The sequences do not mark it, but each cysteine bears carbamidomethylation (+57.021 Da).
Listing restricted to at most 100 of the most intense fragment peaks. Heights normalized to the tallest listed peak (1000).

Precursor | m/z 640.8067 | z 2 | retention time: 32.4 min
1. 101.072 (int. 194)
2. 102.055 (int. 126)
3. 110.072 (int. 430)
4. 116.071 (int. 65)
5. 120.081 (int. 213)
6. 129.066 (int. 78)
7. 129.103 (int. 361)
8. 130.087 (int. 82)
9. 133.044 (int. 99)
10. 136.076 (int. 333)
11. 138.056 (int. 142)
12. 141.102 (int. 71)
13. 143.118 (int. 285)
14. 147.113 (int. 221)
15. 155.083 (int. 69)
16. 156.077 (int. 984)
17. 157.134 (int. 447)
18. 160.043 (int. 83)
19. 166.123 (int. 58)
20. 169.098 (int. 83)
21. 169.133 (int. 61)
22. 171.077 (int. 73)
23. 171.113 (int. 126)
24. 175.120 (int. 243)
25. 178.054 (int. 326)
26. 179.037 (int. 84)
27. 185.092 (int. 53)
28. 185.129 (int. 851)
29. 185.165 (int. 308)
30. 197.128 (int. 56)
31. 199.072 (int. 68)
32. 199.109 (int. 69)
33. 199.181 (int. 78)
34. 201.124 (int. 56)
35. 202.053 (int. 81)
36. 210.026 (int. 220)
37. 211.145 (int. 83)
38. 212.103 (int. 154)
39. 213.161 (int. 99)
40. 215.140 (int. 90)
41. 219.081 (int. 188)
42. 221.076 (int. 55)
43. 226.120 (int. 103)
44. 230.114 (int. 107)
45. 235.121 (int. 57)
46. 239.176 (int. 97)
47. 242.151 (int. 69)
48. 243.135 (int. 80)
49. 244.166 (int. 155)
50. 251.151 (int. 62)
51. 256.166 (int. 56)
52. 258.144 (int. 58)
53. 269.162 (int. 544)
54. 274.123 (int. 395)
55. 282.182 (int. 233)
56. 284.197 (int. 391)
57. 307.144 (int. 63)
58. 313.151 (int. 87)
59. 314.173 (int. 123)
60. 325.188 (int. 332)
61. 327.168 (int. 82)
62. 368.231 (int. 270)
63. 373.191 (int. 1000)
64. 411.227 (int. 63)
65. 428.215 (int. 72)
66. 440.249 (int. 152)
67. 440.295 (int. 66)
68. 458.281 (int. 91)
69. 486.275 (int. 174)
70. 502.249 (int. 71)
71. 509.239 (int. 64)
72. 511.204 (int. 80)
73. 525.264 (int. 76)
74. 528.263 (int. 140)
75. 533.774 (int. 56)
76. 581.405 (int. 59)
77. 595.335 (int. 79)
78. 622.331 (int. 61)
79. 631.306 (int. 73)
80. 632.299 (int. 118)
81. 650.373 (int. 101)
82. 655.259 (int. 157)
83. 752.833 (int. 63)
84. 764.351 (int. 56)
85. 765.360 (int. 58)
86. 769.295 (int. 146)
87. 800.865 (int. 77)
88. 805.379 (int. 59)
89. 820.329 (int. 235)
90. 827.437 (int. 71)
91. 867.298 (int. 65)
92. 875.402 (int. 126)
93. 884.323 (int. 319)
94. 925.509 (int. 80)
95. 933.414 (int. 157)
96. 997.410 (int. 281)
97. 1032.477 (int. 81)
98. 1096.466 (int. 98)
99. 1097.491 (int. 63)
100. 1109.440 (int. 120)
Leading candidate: ALVIDNGSGM[Oxidation]CK, very high
PTMs: oxidation on M10; Chemical formula: C51H89N15O19S2; Precursor mass error: +6.9 ppm; Intensity explained: 27%; Observed mass: 1279.599 Da; Order taken from the database: A1-L2, G7-S8
Assignments:
* 129.103 = y1-H2O+
* 130.087 = y1-NH3+
* 133.044 = C(cam) immonium
* 147.113 = y1+
* 157.134 = a2+
* 185.129 = b2+
* 284.197 = b3+
* 307.144 = y2+
* 511.204 = y4+
* 632.299 = prec-NH3++
* 655.259 = y6+
* 769.295 = y7+
* 820.329 = y8-CH4SO+
* 827.437 = b9+
* 867.298 = y8-NH3+
* 884.323 = y8+
* 933.414 = y9-CH4SO+
* 997.410 = y9+
* 1032.477 = y10-CH4SO+
* 1096.466 = y10+

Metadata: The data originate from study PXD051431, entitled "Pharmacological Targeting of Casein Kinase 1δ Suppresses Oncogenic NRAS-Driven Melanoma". Species: Homo sapiens. Sample conditions: strain: SK-MEL-103; material: cells; treatment: bait: empty vector (FLAG-S); extract: tandem affinity purification (anti-FLAG then S-protein). enzyme=trypsin. Fragmentation by HCD; spectra measured on Q Exactive.